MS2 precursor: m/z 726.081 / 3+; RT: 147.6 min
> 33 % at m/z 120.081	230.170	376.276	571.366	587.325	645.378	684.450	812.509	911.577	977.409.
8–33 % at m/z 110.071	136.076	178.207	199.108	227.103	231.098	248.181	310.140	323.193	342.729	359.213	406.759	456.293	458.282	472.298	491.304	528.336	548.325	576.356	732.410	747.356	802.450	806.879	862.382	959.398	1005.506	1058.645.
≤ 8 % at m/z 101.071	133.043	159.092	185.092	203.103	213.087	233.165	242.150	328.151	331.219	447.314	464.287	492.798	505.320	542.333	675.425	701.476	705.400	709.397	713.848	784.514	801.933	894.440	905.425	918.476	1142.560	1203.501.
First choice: [TMT6plex]-EVLLQVFLSDASPGDK[TMT6plex]
Estimated confidence: 99%
Not ruled out: none
Modifications: a TMT 6/10/11-plex tag on the N-terminus and a TMT 6/10/11-plex tag on K16
Calculated mass: 2175.2193 Da
Intensity explained: 54%
Cleavages seen: 14 of 15
Protein's organism: Felis catus
Precursor neutral mass: 2175.221 Da
Peaks accounted for: 101.071 [imm Q] | 120.081 [imm F] | 185.092 [internal-SP] | 230.170 [whole tag] | 242.150 [internal-LQ] | 323.193 [y4^2+] | 331.219 [a1] | 359.213 [b1] | 376.276 [y1] | 458.282 [b2] | 491.304 [y2] | 548.325 [y3] | 571.366 [b3] | 645.378 [y4] | 684.450 [b4] | 732.410 [y5] | 784.514 [a5] | 812.509 [b5] | 911.577 [b6] | 918.476 [y7] | 1005.506 [y8] | 1058.645 [b7]

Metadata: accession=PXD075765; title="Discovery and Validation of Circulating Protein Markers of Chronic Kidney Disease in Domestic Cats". Organism(s): Felis catus. The proteins had been digested by trypsin. The instrument was Orbitrap Fusion Lumos.